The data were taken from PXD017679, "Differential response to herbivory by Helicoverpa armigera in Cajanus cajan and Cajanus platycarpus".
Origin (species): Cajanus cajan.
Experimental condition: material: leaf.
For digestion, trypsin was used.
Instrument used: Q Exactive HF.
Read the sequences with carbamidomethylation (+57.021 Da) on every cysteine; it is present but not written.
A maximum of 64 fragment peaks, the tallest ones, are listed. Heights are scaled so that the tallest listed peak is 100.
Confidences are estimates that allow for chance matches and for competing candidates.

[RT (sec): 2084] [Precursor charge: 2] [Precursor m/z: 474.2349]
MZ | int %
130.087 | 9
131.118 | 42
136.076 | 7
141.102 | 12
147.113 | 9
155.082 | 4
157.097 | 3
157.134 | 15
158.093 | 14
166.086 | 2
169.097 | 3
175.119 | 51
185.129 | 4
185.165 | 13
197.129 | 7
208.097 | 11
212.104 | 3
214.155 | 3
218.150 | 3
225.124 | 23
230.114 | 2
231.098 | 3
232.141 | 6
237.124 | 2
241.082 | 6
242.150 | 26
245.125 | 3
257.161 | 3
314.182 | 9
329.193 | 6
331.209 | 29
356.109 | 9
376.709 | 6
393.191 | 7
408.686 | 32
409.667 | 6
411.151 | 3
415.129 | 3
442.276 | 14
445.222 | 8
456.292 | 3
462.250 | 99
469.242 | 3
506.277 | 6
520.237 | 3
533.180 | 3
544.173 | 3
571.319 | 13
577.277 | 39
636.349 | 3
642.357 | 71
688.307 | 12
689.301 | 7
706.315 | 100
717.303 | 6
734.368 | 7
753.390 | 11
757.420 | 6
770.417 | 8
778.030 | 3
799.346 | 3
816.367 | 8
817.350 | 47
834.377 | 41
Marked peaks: 157.097 is int GV; 158.093 is y1-NH3+; 175.119 is y1+; 214.155 is a2+; 225.124 is b2-NH3+; 242.150 is b2+; 257.161 is y2-NH3+; 314.182 is y3-NH3+; 331.209 is y3+; 408.686 is y7-H2O++; 445.222 is y4-NH3+; 462.250 is y4+; 577.277 is y5+; 688.307 is y6-H2O+; 706.315 is y6+; 816.367 is y7-H2O+; 817.350 is y7-NH3+; 834.377 is y7+
Call: IQEDMGVR (99%)
Modified residues: none
Calculated mass: 946.4542 Da
Mass error: +1.1 ppm
Share of listed intensity explained: 59%
Protein: glutamate--tRNA ligase (KK1_003859, A0A151SRX7)
Residues: 433-440
Species: Cajanus cajan
Neutral mass: 946.455 Da